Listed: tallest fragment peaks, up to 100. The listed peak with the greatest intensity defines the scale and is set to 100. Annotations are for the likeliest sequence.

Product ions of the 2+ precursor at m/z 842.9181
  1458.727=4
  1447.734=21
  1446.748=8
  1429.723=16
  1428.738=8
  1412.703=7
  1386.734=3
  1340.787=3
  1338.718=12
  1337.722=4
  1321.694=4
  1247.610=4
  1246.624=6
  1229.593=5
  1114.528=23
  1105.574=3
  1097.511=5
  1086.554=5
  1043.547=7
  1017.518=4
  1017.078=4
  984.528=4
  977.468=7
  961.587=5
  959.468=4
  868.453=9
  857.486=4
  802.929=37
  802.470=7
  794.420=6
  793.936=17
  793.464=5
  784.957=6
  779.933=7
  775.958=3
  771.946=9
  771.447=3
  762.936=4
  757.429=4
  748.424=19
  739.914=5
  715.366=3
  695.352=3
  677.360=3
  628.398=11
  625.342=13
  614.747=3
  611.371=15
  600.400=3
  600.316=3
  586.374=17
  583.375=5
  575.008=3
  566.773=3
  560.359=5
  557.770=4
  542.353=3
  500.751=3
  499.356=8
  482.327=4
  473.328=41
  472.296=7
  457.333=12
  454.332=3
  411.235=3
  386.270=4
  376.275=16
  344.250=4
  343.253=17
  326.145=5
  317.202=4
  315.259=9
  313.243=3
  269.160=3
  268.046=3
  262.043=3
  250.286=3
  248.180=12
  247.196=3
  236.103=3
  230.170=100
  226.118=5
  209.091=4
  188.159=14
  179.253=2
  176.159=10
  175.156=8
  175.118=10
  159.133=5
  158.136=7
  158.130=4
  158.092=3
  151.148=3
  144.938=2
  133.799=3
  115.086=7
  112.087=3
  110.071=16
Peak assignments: 230.170 [cleaved tag], 473.328 [y2], 1114.528 [b7-H3PO4], 793.936 [parent-H3PO4++], 343.253 [b1], 376.275 [y1], 611.371 [b3-NH3], 628.398 [b3], 868.453 [b5-NH3], 315.259 [a1], 472.296 [b2], 959.468 [y6-H3PO4], 557.770 [b7-H3PO4++], 600.400 [a3], 542.353 [y3-H3PO4], 112.087 [imm R-NH3]
Candidate peptides: {"[TMT6plex]-IERPC[Carbamidomethyl]C[Carbamidomethyl]S[Phospho]PK[TMT6plex]": 0.99}
Modifications: a TMT 6/10/11-plex tag on the N-terminus, carbamidomethylation on C5, carbamidomethylation on C6, phosphorylation on S7 and a TMT 6/10/11-plex tag on K9; Formula: C62[13C]8H120N17[15N]2O22PS2; Calculated monoisotopic mass: 1683.8243 Da; Error: -1.6 ppm; Bonds covered: 5 of 8; Stretches of unproven order: P4-S7

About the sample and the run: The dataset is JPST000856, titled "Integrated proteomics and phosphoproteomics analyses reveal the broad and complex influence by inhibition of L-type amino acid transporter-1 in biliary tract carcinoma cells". The sample under study is from Homo sapiens. Recorded for this sample: strain: KKU-100; material: biliary tract cancer cells; extract: IMAC phosphopeptide enrichment. Digestion of the proteins employed trypsin. The instrument was Q Exactive.